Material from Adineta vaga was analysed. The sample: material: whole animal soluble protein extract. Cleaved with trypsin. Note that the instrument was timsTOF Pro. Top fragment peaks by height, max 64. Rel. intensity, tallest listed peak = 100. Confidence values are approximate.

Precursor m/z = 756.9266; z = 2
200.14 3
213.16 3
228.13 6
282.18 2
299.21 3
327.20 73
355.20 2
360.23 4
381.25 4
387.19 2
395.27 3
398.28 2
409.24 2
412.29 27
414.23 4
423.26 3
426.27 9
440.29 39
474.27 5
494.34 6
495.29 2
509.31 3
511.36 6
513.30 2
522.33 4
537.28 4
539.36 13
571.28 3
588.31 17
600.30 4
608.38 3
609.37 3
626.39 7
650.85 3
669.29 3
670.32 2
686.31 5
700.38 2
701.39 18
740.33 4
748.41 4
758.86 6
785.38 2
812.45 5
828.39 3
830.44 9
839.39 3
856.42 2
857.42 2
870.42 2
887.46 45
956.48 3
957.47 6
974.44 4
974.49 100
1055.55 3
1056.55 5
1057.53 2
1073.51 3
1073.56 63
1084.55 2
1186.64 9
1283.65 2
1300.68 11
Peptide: IVNIVSGELNNAAAK, confident, 99%
Chemical formula: C65H113N19O22 | Intensity explained: 86% | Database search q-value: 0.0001 | Measured neutral mass: 1511.839 Da | Order taken from the database: A12-K15
Peak assignments:
360.23	y4+
474.27	y5+
588.31	y6+
701.39	y7+
830.44	y8+
887.46	y9+
974.49	y10+
1073.56	y11+
537.28	y11++
1186.64	y12+
1300.68	y13+
650.85	y13++
700.38	y14++
213.16	b2+
327.20	b3+
440.29	b4+
539.36	b5+
626.39	b6+
812.45	b8+
200.14	y2-H2O+
571.28	y6-NH3+
870.42	y9-NH3+
956.48	y10-H2O+
957.47	y10-NH3+
1055.55	y11-H2O+
1283.65	y13-NH3+
423.26	b4-NH3+
522.33	b5-NH3+
608.38	b6-H2O+
299.21	a3+
412.29	a4+
511.36	a5+
748.41	parent-NH3++
228.13	NI internal
387.19	SGEL internal
414.23	NIVS internal
426.27	VNIV internal